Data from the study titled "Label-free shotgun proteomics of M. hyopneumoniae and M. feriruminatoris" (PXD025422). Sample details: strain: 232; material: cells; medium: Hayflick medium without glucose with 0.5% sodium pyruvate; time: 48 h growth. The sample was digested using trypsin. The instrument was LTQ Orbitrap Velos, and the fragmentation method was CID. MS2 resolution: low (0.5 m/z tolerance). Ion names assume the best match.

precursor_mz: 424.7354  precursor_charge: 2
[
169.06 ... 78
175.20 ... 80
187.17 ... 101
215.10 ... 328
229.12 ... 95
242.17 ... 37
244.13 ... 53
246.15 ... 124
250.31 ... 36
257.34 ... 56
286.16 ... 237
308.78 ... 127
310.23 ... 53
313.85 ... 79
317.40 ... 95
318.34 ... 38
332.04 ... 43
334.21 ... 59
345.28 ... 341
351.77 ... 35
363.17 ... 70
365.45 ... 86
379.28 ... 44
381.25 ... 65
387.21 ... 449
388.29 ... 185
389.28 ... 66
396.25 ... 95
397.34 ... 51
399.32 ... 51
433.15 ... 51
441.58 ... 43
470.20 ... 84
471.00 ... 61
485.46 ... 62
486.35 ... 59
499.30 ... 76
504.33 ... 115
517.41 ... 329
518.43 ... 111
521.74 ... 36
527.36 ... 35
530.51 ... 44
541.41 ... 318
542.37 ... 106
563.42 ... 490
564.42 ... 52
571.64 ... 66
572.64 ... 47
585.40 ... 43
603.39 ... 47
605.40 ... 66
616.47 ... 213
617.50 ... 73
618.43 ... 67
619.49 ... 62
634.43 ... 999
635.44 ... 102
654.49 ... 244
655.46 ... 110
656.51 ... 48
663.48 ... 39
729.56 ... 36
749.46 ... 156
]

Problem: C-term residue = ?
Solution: Arginine, written R.

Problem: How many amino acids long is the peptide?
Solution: Length: 8 residues.

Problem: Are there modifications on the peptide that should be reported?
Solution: No, none to report.

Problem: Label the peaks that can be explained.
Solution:
y1	175.20
a2	187.17
b2	215.10
y2-17	229.12
y2	246.15
b3	286.16
y3	345.28
y4-17	399.32
b5	504.33
y5	563.42
y5+i	564.42
b6-18	585.40
b6	603.39
y6	634.43
y6+i	635.44
y7	749.46

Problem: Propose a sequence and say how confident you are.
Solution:
1. VDAFAVAR | near certain, 99%